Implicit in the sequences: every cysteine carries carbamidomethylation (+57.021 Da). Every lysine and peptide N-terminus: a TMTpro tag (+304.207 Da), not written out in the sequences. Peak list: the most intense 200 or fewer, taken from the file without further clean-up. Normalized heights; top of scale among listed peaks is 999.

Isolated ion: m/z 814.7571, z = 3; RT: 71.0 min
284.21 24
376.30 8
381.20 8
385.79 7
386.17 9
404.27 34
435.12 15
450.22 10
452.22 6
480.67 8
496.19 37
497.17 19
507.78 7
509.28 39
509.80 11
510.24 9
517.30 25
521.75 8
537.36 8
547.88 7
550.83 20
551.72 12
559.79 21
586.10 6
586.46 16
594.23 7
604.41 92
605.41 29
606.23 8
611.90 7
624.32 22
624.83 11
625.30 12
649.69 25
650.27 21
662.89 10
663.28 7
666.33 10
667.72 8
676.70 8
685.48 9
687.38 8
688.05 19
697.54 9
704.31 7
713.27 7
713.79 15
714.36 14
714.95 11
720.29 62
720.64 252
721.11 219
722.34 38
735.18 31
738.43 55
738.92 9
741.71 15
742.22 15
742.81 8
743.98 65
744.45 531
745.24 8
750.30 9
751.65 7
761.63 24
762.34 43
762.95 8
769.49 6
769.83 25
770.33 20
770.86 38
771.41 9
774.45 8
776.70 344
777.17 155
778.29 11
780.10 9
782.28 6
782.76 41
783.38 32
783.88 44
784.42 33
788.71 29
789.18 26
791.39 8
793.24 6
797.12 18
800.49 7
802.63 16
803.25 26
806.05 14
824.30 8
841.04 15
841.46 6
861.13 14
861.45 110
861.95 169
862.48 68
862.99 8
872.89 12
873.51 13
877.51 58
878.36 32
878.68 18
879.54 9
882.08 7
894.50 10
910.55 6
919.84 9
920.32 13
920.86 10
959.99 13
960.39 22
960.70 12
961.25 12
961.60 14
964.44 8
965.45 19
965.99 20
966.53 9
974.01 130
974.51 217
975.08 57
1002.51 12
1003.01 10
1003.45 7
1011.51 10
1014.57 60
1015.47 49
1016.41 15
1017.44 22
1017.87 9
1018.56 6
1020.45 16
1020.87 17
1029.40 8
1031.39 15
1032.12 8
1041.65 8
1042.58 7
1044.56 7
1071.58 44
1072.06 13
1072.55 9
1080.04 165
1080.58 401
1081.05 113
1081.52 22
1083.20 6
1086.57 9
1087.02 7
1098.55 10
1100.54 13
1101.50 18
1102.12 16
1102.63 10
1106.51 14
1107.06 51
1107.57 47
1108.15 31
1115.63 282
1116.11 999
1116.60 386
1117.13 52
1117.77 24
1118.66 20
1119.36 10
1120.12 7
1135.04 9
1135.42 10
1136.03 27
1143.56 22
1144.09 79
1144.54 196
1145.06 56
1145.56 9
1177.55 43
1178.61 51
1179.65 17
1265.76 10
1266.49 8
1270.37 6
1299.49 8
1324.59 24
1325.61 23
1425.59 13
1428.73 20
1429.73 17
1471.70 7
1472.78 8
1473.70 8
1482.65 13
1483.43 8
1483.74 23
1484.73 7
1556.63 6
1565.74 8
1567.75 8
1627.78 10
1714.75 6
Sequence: VLSPCVGTFYHRPQPDAPP, probability 0.99
PTMs: only the fixed ones | Chemical formula: C105[13C]7H169N27[15N]2O30S | Mass error: +0.3 ppm | Explained intensity: 32% | Bond coverage: 13 of 18 | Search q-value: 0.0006 | Species: Streptomyces formicae | Measured neutral mass: 2441.249 Da | Residues the ladder does not order: P4-T8, P15-D16
Marked peaks: y(3) at 284.21, b(1) at 404.27, y(5) at 496.19, b(2) at 517.30, b(3) at 604.41, b(3) 13C at 605.41, y(6) at 624.32, b(16)+++ at 720.64, b(17)+++ at 744.45, b(18)+++ at 776.70, b(12)++ at 861.95, y(8) at 877.51, y(8) 13C at 878.36, b(14)++ at 974.51, y(9) at 1014.57, y(9) 13C at 1015.47, b(16)++ at 1080.04, b(17)++ at 1115.63, y(10) at 1177.55, y(11) at 1324.59, y(11) 13C at 1325.61, b(10) at 1428.73, b(10) 13C at 1429.73

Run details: Sample organism: Streptomyces formicae. Digest: trypsin. Peptides were fragmented with CID and the spectra were recorded on Orbitrap Eclipse. MS2 resolution: low (0.5 m/z tolerance).